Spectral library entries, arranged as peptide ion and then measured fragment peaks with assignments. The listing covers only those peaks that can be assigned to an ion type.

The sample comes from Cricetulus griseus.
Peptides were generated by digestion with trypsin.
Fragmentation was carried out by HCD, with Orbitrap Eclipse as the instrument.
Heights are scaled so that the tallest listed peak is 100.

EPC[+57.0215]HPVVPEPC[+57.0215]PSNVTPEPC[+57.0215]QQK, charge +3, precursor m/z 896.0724
(199.108 | 6) (a2)
(227.102 | 14) (b2)
(230.095 | 16) (internal PC[+57.0215]-CO)
(258.090 | 24) (internal PC[+57.0215])
(281.124 | 6) (internal PSN-H2O)
(299.134 | 12) (internal PSN)
(324.155 | 7) (internal PEP)
(386.149 | 4) (internal PC[+57.0215]Q)
(398.201 | 11) (internal PSNV)
(443.705 | 14) (y7²⁺)
(484.185 | 5) (internal PEPC[+57.0215])
(494.229 | 6) (y8²⁺)
(499.249 | 7) (internal PSNVT)
(506.180 | 10) (b4-H2O)
(524.188 | 9) (b4)
(643.283 | 4) (y5-NH3)
(651.784 | 4) (b11²⁺)
(655.283 | 10) (internal PC[+57.0215]PSNV)
(660.311 | 56) (y5)
(684.314 | 6) (y12-NH3²⁺)
(690.339 | 5) (internal PC[+57.0215]HPVV)
(692.826 | 14) (y12²⁺)
(702.301 | 11) (b6-H2O)
(720.315 | 5) (b6)
(789.352 | 4) (y6)
(800.841 | 5) (b14²⁺)
(801.367 | 55) (b7-H2O)
(812.866 | 6) (y14-NH3²⁺)
(819.379 | 41) (b7)
(821.371 | 21) (y14²⁺)
(841.378 | 9) (b15-H2O²⁺)
(850.383 | 5) (b15²⁺)
(850.880 | 6) (b15²⁺ M+1)
(886.406 | 100) (y7)
(900.896 | 4) (b16²⁺)
(916.427 | 5) (b8)
(987.454 | 64) (y8)
(1027.463 | 29) (b9-H2O)
(1045.474 | 34) (b9)
(1086.526 | 12) (y9)
(1200.576 | 9) (y10)
(1284.543 | 16) (b11-H2O)
(1287.594 | 5) (y11)
(1302.551 | 23) (b11)
(1367.626 | 6) (y12-NH3)
(1384.653 | 38) (y12)
Certainty: firm

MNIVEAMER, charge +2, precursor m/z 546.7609
(173.091 | 6) (internal EA-CO)
(175.119 | 15) (y1)
(200.139 | 9) (internal NI-CO)
(201.089 | 6) (internal EA)
(218.096 | 7) (a2)
(228.134 | 8) (internal NI)
(229.064 | 10) (b2-NH3)
(246.090 | 100) (b2)
(304.161 | 4) (y2)
(331.178 | 4) (a3)
(359.174 | 22) (b3)
(435.201 | 8) (y3)
(506.238 | 26) (y4)
(617.271 | 7) (y5-H2O)
(635.280 | 73) (y5)
(734.348 | 93) (y6)
(847.434 | 43) (y7)
Certainty: firm

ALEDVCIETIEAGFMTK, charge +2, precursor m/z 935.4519
(157.133 | 50) (a2)
(185.128 | 36) (b2)
(203.084 | 4) (internal VC)
(227.065 | 5) (internal ED-H2O)
(243.135 | 8) (internal LE)
(245.077 | 9) (internal ED)
(248.160 | 10) (y2)
(314.171 | 12) (b3)
(318.110 | 5) (internal DVC)
(326.134 | 5) (internal EDV-H2O)
(344.146 | 8) (internal EDV)
(379.202 | 12) (y3)
(429.198 | 36) (b4)
(447.154 | 7) (internal EDVC)
(500.267 | 17) (a5)
(526.265 | 9) (y4)
(528.264 | 14) (b5)
(583.290 | 20) (y5)
(613.271 | 6) (b6-H2O)
(631.276 | 19) (b6)
(654.327 | 29) (y6)
(744.355 | 10) (b7)
(765.355 | 6) (y7-H2O)
(783.373 | 38) (y7)
(896.449 | 19) (y8)
(926.446 | 4) (precursor-H2O²⁺)
(956.442 | 6) (b9-H2O)
(997.498 | 46) (y9)
(1108.528 | 9) (y10-H2O)
(1126.542 | 66) (y10)
(1239.627 | 35) (y11)
(1324.632 | 9) (y12-H2O)
(1342.633 | 100) (y12)
(1441.694 | 14) (y13)
(1556.729 | 19) (y14)
(1685.785 | 9) (y15)
Certainty: firm